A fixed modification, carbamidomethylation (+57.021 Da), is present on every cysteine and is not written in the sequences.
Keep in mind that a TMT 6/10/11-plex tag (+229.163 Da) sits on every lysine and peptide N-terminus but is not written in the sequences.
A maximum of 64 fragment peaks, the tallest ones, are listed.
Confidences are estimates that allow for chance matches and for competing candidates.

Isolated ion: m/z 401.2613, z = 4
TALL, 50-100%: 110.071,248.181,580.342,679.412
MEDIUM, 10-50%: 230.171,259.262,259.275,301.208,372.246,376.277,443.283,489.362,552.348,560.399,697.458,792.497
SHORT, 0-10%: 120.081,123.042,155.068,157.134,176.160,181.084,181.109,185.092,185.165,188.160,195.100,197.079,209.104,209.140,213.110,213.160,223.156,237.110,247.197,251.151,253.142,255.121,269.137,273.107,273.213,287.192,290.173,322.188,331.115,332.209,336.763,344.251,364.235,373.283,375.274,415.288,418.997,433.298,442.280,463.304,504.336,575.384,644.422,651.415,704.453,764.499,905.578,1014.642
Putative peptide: AAAHVLLHALK
Conf.: 99%
Could also be: none found
Modifications: only the fixed ones
Chemical formula: C69[13C]8H130N18[15N]2O16
Explained intensity: 70%
Bond coverage: 10 of 10
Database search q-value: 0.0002
From protein: Formimidoylglutamase (hutG, P42068)
Protein's organism: Bacillus subtilis
Order taken from the database: none
Interpreted peaks:
110.071: H immonium
181.109: internal AH-CO
185.165: internal VL-CO
209.104: internal AH
213.160: internal VL
223.156: internal LH-CO
230.171: tag ion
251.151: internal LH
273.213: a1
301.208: b1
322.188: internal LHA
344.251: a2
364.235: internal LLH
372.246: b2
376.277: y1
415.288: a3
443.283: b3
463.304: internal HVLL
489.362: y2
552.348: a4
560.399: y3
580.342: b4
651.415: y10^2
679.412: b5
697.458: y4
764.499: a6
792.497: b6
905.578: b7

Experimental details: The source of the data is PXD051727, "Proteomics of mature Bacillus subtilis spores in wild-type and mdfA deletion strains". The origin of the sample is Bacillus subtilis PY79. Conditions of this sample: strain: PY79; material: mature spores; extract: high pH reversed-phase peptide fraction; fraction: 8. Peptides were produced with trypsin as the protease. Instrument used: Orbitrap Fusion.